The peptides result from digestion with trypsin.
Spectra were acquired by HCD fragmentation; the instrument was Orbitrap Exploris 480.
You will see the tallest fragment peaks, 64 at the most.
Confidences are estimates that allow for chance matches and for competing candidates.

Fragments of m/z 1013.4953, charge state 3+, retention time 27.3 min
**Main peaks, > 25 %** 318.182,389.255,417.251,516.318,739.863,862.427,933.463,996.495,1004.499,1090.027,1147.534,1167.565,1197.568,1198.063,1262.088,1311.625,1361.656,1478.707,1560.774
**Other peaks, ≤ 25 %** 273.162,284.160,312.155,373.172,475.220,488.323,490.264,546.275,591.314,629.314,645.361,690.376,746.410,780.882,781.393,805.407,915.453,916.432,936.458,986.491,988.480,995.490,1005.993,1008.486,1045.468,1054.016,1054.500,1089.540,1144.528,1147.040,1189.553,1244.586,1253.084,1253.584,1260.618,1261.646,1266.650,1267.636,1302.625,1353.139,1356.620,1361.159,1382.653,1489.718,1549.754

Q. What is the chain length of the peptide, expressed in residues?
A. It has 31 residues.

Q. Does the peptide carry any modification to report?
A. No reportable modification.

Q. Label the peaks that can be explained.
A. 490.26 -> y6; 591.31 -> y7 +T; 690.38 -> y8 +V; 805.41 -> y9 +D; 862.43 -> y10 +G; 933.46 -> y11 +A; 1004.50 -> y12 +A; 1167.57 -> y13 +Y; 1266.65 -> y14 +V; 1478.71 -> y16 +PD; 739.86 -> y16²⁺; 1549.75 -> y17 +A; 996.50 -> y21²⁺; 1054.02 -> y22²⁺ +D; 1089.54 -> y23²⁺ +A; 1147.04 -> y24²⁺ +D; 1197.57 -> y25²⁺ +T; 1262.09 -> y26²⁺ +E; 1311.63 -> y27²⁺ +V; 1361.16 -> y28²⁺ +V; 318.18 -> b3 +GLF; 417.25 -> b4 +V; 516.32 -> b5 +V; 645.36 -> b6 +E; 746.41 -> b7 +T; 1260.62 -> b12; 1361.66 -> b13 +T; 1489.72 -> b14 +Q; 1560.77 -> b15 +A; 780.88 -> b15²⁺; 936.46 -> b18²⁺ +PDV; 915.45 -> y11-H2O; 916.43 -> y11-NH3; 986.49 -> y12-H2O; 1253.08 -> y26-H2O²⁺; 1253.58 -> y26-NH3²⁺; 1302.63 -> y27-H2O²⁺; 389.26 -> a4; 488.32 -> a5; 312.16 -> internal-PDV; 373.17 -> internal-GDVT; 475.22 -> internal-PDVY; 1147.53 -> y24²⁺ 13C; 1198.06 -> y25²⁺ 13C

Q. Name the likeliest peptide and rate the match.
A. GLFVVETDADGRTQAPDVYAAGDVTGGGTAK
Confidence: very high, 99%
Other contenders: nothing close

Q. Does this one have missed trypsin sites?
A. Number missed: 1, directly after R12.

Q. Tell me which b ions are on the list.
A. b3, b4, b5, b6, b7, b12, b13, b14, b15 and b18.

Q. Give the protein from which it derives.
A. Pyridine nucleotide-disulphide oxidoreductase (MXAN_3962, Q1D5D1), residues 418 to 448.